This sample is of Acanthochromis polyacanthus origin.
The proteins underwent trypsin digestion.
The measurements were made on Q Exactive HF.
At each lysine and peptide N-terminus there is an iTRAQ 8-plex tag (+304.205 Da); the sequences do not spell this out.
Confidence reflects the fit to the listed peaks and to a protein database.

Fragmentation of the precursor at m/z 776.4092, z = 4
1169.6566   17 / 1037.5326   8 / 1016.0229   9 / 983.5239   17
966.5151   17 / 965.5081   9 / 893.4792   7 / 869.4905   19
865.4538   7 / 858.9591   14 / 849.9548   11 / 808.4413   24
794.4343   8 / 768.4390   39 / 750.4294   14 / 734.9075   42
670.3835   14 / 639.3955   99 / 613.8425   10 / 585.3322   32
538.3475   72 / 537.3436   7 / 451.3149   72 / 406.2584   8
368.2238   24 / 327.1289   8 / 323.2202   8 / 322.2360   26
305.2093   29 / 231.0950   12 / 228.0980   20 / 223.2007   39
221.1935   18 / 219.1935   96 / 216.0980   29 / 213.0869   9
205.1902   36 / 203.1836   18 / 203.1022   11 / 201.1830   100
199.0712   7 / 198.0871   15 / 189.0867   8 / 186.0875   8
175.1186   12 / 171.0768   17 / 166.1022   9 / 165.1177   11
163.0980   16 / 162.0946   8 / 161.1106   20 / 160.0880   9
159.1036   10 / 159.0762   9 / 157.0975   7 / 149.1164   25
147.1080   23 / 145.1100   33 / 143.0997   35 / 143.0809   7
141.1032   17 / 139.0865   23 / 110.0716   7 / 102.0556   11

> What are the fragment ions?
102.06 imm E, 198.09 internal-GSA-H2O, 216.10 internal-GSA, 305.21 whole tag, 406.26 b1, 451.31 y1, 538.35 y2, 585.33 b5^2, 613.84 b6^2, 639.40 y3, 670.38 b7^2, 734.91 b8^2, 750.43 y4-H2O, 768.44 y4, 808.44 b9^2, 849.95 b10-H2O^2, 858.96 b10^2, 869.49 y5, 893.48 b11-H2O^2, 965.51 y6-H2O, 983.52 y6, 1016.02 b14-H2O^2, 1037.53 y7-NH3, 1169.66 b5

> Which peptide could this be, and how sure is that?
TKSEN(+0.98)GLEFTSTGSANTETSK, fairly confident, 95%

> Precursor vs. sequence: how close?
That is an error of -1.8 ppm, since the calculated m/z is 776.4106.

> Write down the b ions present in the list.
b1, b5, b6, b7, b8, b9 and b10.

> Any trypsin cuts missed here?
missed=1; after K2.